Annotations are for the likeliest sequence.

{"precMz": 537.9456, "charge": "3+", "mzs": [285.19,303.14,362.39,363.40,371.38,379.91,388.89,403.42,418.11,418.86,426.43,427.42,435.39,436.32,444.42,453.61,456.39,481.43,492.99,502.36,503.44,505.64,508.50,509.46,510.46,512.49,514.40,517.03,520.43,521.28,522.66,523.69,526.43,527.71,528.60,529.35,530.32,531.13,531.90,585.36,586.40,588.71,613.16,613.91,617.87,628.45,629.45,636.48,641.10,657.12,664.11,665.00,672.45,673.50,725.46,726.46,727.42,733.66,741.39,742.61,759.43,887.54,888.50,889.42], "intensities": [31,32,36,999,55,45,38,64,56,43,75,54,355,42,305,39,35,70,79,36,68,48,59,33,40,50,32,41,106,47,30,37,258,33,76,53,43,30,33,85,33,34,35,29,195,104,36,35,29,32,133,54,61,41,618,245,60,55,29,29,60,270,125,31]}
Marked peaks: 628.45 y(6), 725.46 y(7) +P, 363.40 y(7)++, 456.39 b(4), 585.36 b(5) +E, 672.45 b(6) +S, 759.43 b(7) +S, 887.54 b(8) +Q, 444.42 b(8)++, 435.39 b(8)-H2O++, 586.40 b(5) 13C, 629.45 y(6) 13C, 726.46 y(7) 13C, 888.50 b(8) 13C
Peptide call: KVDLESSQPPQQGAK 99%
Modified residues: none
Chemical formula: C68H114N20O25
Calculated monoisotopic mass: 1610.8264 Da
Cleavages seen: 6 of 14
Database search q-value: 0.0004
Protein: Uncharacterized protein (CHLRE_10g428650v5, A0A2K3D9N8)
Species: Chlamydomonas reinhardtii
Precursor neutral mass: 1610.815 Da
Residues the ladder does not order: K1-L4, P10-K15

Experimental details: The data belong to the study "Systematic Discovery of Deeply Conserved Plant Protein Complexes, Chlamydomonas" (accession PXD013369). Source species: Chlamydomonas reinhardtii. Sample details: run type: fraction series; strain: UTEX 2337 (cell wall-less); material: whole cells; extract: nuclear extract (CelLytic PN kit); method: size exclusion fractionation (BioSep-SEC-s4000), Orbitrap Fusion; fraction: 34. The peptides come from proteins digested with trypsin. Fragment m/z values are accurate only to about 0.5.